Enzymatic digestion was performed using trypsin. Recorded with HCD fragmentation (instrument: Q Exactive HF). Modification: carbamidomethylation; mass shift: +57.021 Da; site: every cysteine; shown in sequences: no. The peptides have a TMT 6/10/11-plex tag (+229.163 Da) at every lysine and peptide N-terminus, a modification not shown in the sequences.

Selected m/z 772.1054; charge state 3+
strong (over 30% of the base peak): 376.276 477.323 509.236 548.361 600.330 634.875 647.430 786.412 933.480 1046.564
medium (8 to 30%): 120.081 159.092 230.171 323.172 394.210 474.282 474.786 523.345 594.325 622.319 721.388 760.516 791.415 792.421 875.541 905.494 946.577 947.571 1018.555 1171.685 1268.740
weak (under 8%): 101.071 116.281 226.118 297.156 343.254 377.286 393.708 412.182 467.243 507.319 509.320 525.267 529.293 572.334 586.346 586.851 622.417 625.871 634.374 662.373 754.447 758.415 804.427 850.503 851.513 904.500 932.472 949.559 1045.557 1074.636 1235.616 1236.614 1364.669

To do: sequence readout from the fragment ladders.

Precursor m/z = 772.1054, charge = 3+, neutral mass = 2313.294 Da.

The y ions, taken from the C-terminus, build up from water plus a proton (19.018):
y1 376.276: +357.258 = K(+229.16)
y2 477.323: +101.047 = T
y3 548.361: +71.038 = A
y4 647.430: +99.069 = V
y5 760.516: +113.086 = L/I
y6 875.541: +115.025 = D
y7 946.577: +71.036 = A
y8 1074.636: +128.059 = Q
y9 1171.685: +97.049 = P
y10 1268.740: +97.055 = P
End of the y ladder to MH+: 1045.56 = residues left unassigned

b ladder, read from the N-terminal end, beginning with a proton (1.007):
b 529.293: +528.286 = residues left unassigned
b 600.330: +71.037 = A
b 786.412: +186.082 = W
b 933.480: +147.068 = F
b 1046.564: +113.084 = L/I

So far the sequence reads [528.286]AWFLPPQADLVATK, with masses in place of the unread parts. Mass does not tell L from I, so L stands for either.

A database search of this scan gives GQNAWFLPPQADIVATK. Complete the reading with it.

- [TMT6plex]-GQN: calculated 528.286, observed 528.286
Calculated mass 2313.289 Da; observed 2313.294 Da.

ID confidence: 99%
Peak identities: 1046.56 b7; 634.88 y10++; 933.48 b6; 548.36 y3; 509.24 PPQAD internal; 647.43 y4; 786.41 b5; 376.28 y1; 477.32 y2; 600.33 b4; 120.08 immonium F; 1268.74 y10; 159.09 immonium W; 230.17 tag ion; 1171.69 y9; 394.21 PPQA internal; 622.32 PPQADI internal; 323.17 PPQ internal; 875.54 y6; 760.52 y5; 946.58 y7; 412.18 PQAD internal; 226.12 PQ internal; 758.42 a5; 529.29 b3; 1074.64 y8; 586.85 y9++ isotope; 586.35 y9++; 625.87 y10-H2O++; 101.07 immonium Q; 297.16 PQA internal; 525.27 PQADI internal; 572.33 a4